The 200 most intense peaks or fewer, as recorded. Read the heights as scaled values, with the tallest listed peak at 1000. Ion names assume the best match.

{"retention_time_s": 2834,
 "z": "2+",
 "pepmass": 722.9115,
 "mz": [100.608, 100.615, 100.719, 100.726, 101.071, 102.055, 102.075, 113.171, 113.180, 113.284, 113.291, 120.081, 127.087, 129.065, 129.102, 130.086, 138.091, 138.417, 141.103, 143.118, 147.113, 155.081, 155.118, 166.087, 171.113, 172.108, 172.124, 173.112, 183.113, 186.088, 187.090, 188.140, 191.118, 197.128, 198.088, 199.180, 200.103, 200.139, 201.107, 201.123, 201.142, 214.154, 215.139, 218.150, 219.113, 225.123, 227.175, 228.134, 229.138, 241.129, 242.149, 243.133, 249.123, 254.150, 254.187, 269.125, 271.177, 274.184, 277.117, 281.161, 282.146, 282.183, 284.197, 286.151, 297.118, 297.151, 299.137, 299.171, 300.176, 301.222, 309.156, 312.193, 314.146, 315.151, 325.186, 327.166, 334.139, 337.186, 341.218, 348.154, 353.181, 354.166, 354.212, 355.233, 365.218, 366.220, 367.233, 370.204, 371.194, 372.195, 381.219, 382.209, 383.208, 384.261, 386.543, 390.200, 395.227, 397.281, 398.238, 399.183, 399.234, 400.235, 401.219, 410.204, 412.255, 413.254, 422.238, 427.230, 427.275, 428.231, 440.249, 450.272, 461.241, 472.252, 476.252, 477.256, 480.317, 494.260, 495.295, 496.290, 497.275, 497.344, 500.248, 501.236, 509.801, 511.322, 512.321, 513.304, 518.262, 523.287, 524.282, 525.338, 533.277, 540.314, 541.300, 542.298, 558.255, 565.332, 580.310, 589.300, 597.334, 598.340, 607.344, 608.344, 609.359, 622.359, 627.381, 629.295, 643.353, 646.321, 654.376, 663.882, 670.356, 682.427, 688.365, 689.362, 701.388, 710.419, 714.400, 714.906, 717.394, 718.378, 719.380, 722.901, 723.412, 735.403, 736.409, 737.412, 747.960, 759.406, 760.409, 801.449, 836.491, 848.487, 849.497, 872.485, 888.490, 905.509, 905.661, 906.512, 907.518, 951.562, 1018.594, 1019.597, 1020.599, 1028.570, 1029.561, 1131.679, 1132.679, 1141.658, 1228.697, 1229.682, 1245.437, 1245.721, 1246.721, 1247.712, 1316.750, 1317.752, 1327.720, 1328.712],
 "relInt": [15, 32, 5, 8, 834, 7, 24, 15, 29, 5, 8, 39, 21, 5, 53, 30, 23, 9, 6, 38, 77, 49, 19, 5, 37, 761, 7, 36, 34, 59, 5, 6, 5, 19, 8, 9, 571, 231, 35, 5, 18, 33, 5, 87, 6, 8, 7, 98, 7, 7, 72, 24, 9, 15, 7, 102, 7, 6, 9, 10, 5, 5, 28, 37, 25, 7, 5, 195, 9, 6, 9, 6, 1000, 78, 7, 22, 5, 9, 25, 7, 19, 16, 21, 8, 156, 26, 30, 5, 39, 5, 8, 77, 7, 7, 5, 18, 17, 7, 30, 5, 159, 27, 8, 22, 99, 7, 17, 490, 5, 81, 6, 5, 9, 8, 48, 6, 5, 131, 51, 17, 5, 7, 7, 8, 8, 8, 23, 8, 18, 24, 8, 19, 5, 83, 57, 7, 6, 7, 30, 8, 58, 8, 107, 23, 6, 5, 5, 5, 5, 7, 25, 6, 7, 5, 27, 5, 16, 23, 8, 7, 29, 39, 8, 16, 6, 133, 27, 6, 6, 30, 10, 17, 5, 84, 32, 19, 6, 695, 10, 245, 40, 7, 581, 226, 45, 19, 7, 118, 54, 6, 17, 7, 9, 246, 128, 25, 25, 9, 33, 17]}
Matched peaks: 147.113 is y1 +K, 218.150 is y2 +A, 365.218 is y3 +F, 494.260 is y4 +E, 607.344 is y5 +I, 735.403 is y6 +Q, 848.487 is y7 +I, 905.509 is y8 +G, 1018.594 is y9 +I, 509.801 is y9++, 1131.679 is y10 +I, 1245.721 is y11 +N, 1316.750 is y12 +A, 129.065 is b1 +(cam)-A, 200.103 is b2 +A, 314.146 is b3 +N, 427.230 is b4 +I, 540.314 is b5 +I, 597.334 is b6 +G, 710.419 is b7 +I, 951.562 is b9 +QI, 129.102 is y1-H2O, 130.086 is y1-NH3, 200.139 is y2-H2O, 201.123 is y2-NH3, 476.252 is y4-H2O, 717.394 is y6-H2O, 718.378 is y6-NH3, 888.490 is y8-NH3, 1228.697 is y11-NH3, 297.118 is b3-NH3, 410.204 is b4-NH3, 523.287 is b5-NH3, 580.310 is b6-NH3, 101.071 is a1, 172.108 is a2, 286.151 is a3, 399.234 is a4, 512.321 is a5, 682.427 is a7, 714.400 is precursor-NH3++, 143.118 is int(IG-CO), 171.113 is int(IG), 186.088 is int(AN), 191.118 is int(FA-CO), 199.180 is int(II-CO), 214.154 is int(IQ-CO), 215.139 is int(IE-CO), 219.113 is int(FA), 225.123 is int(IE-H2O), 227.175 is int(II), 228.134 is int(NI), 242.149 is int(IQ), 243.133 is int(IE), 249.123 is int(EF-CO), 277.117 is int(EF), 284.197 is int(IIG), 299.171 is int(ANI), 341.218 is int(NII), 348.154 is int(EFA), 353.181 is int(QIE-H2O), 355.233 is int(IQI), 371.194 is int(QIE), 390.200 is int(IEF), 397.281 is int(IIGI), 398.238 is int(NIIG), 412.255 is int(ANII), 461.241 is int(IEFA), 518.262 is int(QIEF), 102.055 is Imm-E, 120.081 is Imm-F, 102.075 is a1 M+1, 173.112 is a2 M+1, 187.090 is int(AN) M+1, 201.107 is b2 M+1, 201.142 is y2-H2O M+1, 229.138 is int(NI) M+1, 300.176 is int(ANI) M+1, 315.151 is b3 M+1, 366.220 is y3 M+1, 372.195 is int(QIE) M+1, 400.235 is a4 M+1, 428.231 is b4 M+1, 477.256 is y4-H2O M+1, 598.340 is b6 M+1, 608.344 is y5 M+1, 714.906 is precursor-NH3++ M+1, 719.380 is y6-NH3 M+1, 736.409 is y6 M+1, 737.412 is y6 M+2, 849.497 is y7 M+1, 906.512 is y8 M+1, 907.518 is y8 M+2, 1019.597 is y9 M+1, 1020.599 is y9 M+2, 1132.679 is y10 M+1, 1246.721 is y11 M+1, 1317.752 is y12 M+1
Interpretation: (cam)-AANIIGIQIEFAK
ID confidence: 80%

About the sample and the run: The sample: method: data-dependent acquisition. The proteins underwent trypsin digestion. The fragmentation method was HCD.